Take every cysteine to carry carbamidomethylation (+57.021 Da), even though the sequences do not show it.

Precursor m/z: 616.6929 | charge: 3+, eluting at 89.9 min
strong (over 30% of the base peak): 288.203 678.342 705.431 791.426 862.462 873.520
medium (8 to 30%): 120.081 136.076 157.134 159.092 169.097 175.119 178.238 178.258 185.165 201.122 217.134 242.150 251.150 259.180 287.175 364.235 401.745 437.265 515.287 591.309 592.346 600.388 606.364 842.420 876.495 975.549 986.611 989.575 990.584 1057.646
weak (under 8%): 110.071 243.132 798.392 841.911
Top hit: IHLIEVPALAISSTDIR
P(correct): 0.99
Modifications: none
Error: +2.8 ppm
Intensity explained: 70%
Cleavages seen: 12 of 16
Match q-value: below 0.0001
Precursor neutral mass: 1847.057 Da
Residues whose order the peaks leave open: I1-H2, I4-E5, S13-D15
Peak assignments:
imm(H): 110.071
internal PA: 169.097
y1: 175.119
internal IS: 201.122
b2: 251.150
y2: 288.203
b3: 364.235
b7(2+): 401.745
b8(2+): 437.265
y10-NH3(2+): 515.287
y5: 591.309
b5: 606.364
y6: 678.342
b6: 705.431
y7: 791.426
y8: 862.462
b8: 873.520
y9: 975.549
b9: 986.611
b10: 1057.646

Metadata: Sample source (organism): Moorella thermoacetica ATCC 39073. The sample: strain: ATCC 39073. Digestion protease: trypsin. MS2 spectra: HCD, acquired on Orbitrap Fusion Lumos.